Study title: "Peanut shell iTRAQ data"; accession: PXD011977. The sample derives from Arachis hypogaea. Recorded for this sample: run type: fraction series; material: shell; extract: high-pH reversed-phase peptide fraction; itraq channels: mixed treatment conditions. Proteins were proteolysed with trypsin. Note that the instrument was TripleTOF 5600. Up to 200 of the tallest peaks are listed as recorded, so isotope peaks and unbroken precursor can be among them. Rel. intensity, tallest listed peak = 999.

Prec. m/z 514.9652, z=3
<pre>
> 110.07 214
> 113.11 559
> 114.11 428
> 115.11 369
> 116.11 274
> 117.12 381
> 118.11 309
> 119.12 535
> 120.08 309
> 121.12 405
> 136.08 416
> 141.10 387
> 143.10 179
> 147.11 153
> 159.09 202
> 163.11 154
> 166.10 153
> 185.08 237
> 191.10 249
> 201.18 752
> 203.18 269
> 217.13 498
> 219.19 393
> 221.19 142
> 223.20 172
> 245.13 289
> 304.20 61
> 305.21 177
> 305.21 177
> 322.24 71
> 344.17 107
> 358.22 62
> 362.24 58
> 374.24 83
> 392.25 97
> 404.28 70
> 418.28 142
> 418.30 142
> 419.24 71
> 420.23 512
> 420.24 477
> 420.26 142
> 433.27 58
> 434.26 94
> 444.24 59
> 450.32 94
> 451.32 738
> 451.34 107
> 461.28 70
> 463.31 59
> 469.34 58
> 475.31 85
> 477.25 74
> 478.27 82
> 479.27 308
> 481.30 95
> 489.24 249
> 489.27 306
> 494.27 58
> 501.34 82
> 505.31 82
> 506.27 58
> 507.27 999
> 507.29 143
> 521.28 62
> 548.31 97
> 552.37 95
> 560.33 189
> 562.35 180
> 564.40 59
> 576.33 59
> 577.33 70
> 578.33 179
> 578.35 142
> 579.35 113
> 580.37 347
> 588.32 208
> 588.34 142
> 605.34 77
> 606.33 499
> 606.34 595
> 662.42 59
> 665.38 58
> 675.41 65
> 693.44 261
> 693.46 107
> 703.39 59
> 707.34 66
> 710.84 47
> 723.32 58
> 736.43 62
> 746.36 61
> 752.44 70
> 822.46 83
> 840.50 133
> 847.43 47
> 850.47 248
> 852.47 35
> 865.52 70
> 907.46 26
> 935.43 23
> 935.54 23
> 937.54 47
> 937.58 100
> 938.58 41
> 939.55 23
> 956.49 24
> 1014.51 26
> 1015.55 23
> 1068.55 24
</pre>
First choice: [+304.2054]-DSVPFLEK[+304.2054], 0.99
PTMs: an iTRAQ 8-plex tag on the N-terminus and an iTRAQ 8-plex tag on K8
Calculated monoisotopic mass: 1541.8915 Da
Precursor error: -11.5 ppm
Matched intensity: 45%
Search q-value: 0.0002
Protein match: Aminomethyltransferase (Ahy_B04g069470, A0A444ZCQ0)
Residues the ladder does not order: none
Marked peaks: b2 = 507.27, y1 = 451.32, b3 = 606.34, reporter ion = 113.11, reporter ion = 119.12, b1 = 420.24, reporter ion = 114.11, reporter ion = 121.12, reporter ion = 117.12, reporter ion = 115.11, y2 = 580.37, reporter ion = 118.11, a2 = 479.27, b2-H2O = 489.27, reporter ion = 116.11, y3 = 693.44, b5 = 850.47, b3-H2O = 588.32, y7²⁺ = 562.35, intact tag = 305.21, a3 = 578.35, y4 = 840.50, a3+i = 579.35, y5 = 937.58, a1 = 392.25, a5 = 822.46, a4 = 675.41, int. PFL = 358.22, b4 = 703.39, y5+i = 938.58